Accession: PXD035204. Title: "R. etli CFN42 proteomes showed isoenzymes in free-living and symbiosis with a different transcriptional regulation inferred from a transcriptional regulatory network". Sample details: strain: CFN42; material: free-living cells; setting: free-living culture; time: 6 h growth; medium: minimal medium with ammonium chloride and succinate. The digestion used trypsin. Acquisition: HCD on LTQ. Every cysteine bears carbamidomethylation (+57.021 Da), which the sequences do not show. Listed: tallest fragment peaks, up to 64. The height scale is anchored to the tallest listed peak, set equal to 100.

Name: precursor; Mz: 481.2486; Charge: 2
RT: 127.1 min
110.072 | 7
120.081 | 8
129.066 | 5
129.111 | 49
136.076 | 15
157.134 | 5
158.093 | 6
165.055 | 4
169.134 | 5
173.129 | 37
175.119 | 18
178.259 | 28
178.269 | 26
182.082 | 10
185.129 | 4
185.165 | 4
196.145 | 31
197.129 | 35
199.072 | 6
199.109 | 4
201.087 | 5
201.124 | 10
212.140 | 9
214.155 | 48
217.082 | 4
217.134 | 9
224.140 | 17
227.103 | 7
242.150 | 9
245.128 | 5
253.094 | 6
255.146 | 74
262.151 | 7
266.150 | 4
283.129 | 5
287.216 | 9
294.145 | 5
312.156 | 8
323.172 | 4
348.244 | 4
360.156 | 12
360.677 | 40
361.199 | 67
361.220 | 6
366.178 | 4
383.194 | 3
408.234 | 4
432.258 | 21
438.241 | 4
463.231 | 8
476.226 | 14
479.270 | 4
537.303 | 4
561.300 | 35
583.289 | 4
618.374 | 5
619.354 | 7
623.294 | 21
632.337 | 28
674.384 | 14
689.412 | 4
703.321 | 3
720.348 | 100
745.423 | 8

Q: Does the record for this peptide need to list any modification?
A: No, nothing to report.

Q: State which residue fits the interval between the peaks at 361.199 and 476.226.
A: The match is aspartate (D): gap 115.027, residue mass 115.027.

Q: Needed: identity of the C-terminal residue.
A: R = arginine.

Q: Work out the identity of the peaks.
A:
175.12  y1 +R
361.20  y2 +W
476.23  y3 +D
623.29  y4 +F
720.35  y5 +P
360.68  y5++
242.15  b2 +QL
158.09  y1-NH3
703.32  y5-NH3
224.14  b2-H2O
583.29  b5-H2O
214.16  a2
360.16  internal-PFD
120.08  Imm-F

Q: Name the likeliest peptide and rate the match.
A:
1) QLPFDWR	0.98

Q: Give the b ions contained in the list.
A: b2.

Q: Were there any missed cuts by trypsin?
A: No site was missed.